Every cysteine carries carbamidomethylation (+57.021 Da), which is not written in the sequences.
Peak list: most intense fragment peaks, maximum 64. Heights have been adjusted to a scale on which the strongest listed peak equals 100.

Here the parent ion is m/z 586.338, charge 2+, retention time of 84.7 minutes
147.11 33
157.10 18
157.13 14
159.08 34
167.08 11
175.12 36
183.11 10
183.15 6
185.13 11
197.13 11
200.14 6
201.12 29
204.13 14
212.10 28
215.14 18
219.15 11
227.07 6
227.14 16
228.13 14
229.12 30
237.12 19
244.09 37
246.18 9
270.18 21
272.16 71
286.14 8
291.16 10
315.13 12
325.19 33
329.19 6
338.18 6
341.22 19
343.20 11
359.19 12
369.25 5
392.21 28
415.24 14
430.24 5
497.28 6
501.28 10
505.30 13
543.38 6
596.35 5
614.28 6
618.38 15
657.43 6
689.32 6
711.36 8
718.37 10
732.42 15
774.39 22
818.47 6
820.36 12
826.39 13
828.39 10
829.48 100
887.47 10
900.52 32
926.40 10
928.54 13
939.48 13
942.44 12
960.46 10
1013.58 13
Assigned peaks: 829.48 is y(8), 272.16 is b(3), 159.08 is b(2), 147.11 is y(1), 325.19 is b(4)-H2O, 900.52 is y(9), 392.21 is y(4), 212.10 is internal-PN, 341.22 is internal-NLL, 215.14 is internal-LT, 732.42 is y(7), 618.38 is y(6), 157.13 is internal-AL-CO, 415.24 is y(8)(2+), 228.13 is internal-NL, 204.13 is y(2), 505.30 is y(5), 1013.58 is y(10), 359.19 is internal-LTSG, 343.20 is b(4), 197.13 is internal-LT-H2O, 185.13 is internal-AL, 291.16 is y(3), 200.14 is internal-NL-CO
Proposed peptides:
- SALAPNLLTSGK | very high
PTMs: none
Molecular formula: C51H90N14O17
Monoisotopic mass: 1170.6608 Da
Explained intensity: 53%
Backbone bonds with an ion: 10 of 11
Protein: DNA-directed RNA polymerase I subunit RPA34 (POLR1G, O15446)
Precursor neutral mass: 1170.661 Da
Stretches of unproven order: S1-A2

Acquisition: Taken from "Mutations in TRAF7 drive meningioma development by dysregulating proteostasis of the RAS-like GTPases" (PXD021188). The sample is from Homo sapiens. Conditions of this sample: material: primary meningeal cells; extract: tryptic digest, total proteome. Cleavage enzyme: trypsin. Which instrument? Q Exactive HF.